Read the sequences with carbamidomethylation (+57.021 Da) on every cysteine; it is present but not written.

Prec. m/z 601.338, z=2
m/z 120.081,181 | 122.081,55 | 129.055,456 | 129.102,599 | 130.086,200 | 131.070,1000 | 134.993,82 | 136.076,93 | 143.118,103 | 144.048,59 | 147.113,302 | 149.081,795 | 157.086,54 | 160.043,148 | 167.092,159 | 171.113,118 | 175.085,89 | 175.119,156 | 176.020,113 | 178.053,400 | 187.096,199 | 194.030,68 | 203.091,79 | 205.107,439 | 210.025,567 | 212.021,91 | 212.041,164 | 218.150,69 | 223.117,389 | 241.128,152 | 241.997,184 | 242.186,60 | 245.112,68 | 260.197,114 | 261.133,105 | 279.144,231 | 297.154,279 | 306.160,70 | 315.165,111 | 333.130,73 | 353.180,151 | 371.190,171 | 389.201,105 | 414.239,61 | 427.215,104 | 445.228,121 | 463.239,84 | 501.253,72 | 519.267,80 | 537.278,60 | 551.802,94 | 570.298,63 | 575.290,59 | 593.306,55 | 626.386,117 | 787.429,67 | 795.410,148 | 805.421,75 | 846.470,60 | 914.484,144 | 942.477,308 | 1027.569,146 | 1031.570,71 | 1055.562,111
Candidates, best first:
1. VAENRPGAFIK | high, 99%
Chemical formula: C54H88N16O15 | Explained intensity: 26% | Backbone bonds with an ion: 6 of 10 | Residues whose order the peaks leave open: E3-R5, P6-A8
Ion assignments: y1 (147.11), y2 (260.20), y9 (1031.57), y10(2+) (551.80), b2 (171.11), b5 (570.30), b8 (795.41), b9 (942.48), b10 (1055.56), y1-18 (129.10), y1-17 (130.09), y2-18 (242.19), b8-18(2+) (389.20), a2 (143.12), a9 (914.48), a10 (1027.57), imm(F) (120.08)

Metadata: In terms of species, the sample is from Mus musculus. Recorded for this sample: material: testis lysate; treatment: immunoprecipitation with anti-SMG7. The proteins had been digested by trypsin. Fragment spectra were generated by HCD and measured on LTQ Orbitrap Elite.